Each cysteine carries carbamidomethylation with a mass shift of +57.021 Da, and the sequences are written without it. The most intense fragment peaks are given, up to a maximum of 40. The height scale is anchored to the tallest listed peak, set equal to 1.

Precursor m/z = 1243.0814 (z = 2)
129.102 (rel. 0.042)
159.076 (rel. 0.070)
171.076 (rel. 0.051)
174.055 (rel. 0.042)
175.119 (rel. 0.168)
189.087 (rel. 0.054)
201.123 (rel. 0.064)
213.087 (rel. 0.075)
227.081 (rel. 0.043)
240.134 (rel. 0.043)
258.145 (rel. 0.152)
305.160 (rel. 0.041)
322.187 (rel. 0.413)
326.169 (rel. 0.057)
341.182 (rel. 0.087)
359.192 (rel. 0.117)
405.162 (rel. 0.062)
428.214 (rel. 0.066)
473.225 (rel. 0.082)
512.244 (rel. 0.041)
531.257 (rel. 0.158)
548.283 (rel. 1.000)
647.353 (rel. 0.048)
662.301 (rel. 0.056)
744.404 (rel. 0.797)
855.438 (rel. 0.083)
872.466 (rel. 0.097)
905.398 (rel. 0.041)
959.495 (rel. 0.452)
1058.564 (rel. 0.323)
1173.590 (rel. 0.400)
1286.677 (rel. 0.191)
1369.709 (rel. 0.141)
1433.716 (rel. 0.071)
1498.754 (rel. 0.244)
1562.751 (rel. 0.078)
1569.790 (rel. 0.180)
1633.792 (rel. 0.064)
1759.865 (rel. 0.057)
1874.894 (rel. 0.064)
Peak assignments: 175.119 [y1 +R], 322.187 [y2 +F], 548.283 [y4 +PE], 647.353 [y5 +V], 744.404 [y6 +P], 872.466 [y7 +Q], 959.495 [y8 +S], 1058.564 [y9 +V], 1173.590 [y10 +D], 1286.677 [y11 +I], 1433.716 [y12 +M[+15.9949]], 1562.751 [y13 +E], 1633.792 [y14 +A], 159.076 [b2 +TG], 258.145 [b3 +V], 359.192 [b4 +T], 662.301 [b7 +STD], 305.160 [y2-NH3], 531.257 [y4-NH3], 855.438 [y7-NH3], 1369.709 [y12-CH4SO], 1498.754 [y13-CH4SO], 1569.790 [y14-CH4SO], 1759.865 [y15-CH4SO], 1874.894 [y16-CH4SO], 240.134 [b3-H2O], 341.182 [b4-H2O], 428.214 [b5-H2O], 905.398 [b9-H2O], 171.076 [internal TS-H2O], 189.087 [internal TS], 201.123 [internal VT], 326.169 [internal VPE], 405.162 [internal TSTD]
Interpretation: TGVTSTDW[+3.9949]AEM[+15.9949]IDVSQPVPEFR [0.90]
PTMs: oxidation to kynurenine on W8 and oxidation on M11; Formula: C107H165N27O39S; Theoretical neutral mass: 2484.1479 Da; Measured neutral mass: 2484.148 Da; Residues whose order the peaks leave open: T1-G2, S5-D7, P19-E20

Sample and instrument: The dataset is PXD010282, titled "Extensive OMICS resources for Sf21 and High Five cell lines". Species in the dataset: Spodoptera frugiperda and Trichoplusia ni. Recorded for this sample: strain: Sf21; material: cells; extract: tryptic peptides, high pH reversed-phase prefractionated; method: MaxQuant Andromeda peak list, HCD FTMS. Protease: trypsin. Fragment m/z values are singly charged equivalents where a charge could be assigned, and as recorded otherwise.